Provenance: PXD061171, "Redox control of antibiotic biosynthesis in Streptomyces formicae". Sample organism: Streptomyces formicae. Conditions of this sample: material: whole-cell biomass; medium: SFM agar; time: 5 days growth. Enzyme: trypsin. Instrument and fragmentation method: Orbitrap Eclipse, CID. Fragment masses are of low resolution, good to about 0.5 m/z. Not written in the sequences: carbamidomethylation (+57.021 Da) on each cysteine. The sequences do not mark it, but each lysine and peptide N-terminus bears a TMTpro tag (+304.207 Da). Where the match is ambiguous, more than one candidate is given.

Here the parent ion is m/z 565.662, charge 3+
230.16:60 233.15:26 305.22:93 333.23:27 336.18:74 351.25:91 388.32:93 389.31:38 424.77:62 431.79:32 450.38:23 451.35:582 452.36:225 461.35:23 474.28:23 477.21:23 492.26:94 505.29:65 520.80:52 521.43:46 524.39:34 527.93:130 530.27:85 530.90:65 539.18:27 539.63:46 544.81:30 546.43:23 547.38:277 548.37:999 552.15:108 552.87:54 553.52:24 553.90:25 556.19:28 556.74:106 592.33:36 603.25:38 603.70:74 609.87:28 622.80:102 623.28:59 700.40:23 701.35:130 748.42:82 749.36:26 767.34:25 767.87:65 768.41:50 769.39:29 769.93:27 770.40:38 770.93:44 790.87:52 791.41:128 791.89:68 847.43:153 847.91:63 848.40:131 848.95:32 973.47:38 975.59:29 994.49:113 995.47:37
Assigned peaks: 451.35 [y1 +K], 701.35 [y3 +HL], 351.25 [y3++], 474.28 [y5++ +VF], 552.15 [y7++ +GV], 609.87 [y8++ +D], 477.21 [b2 +GD], 592.33 [b3 +D], 748.42 [b5 +GV], 847.43 [b6 +V], 994.49 [b7 +F], 622.80 [b9++ +HL], 547.38 [y2-NH3], 452.36 [y1 iso1], 749.36 [b5 iso1], 995.47 [b7 iso1]
Candidate: GDDGVVFHLK
Estimated confidence: very strong
Mods: only the fixed ones; Molecular formula: C65[13C]14H125N15[15N]4O21; Monoisotopic mass: 1693.9649 Da; Bonds covered: 6 of 9; Source protein: Nickel ABC transporter, periplasmic nickel-binding protein nikA2 (KY5_0784c, A0A291Q2H3); Location: 148-157; Residues whose order the peaks leave open: G1-D2, G4-V5, H8-L9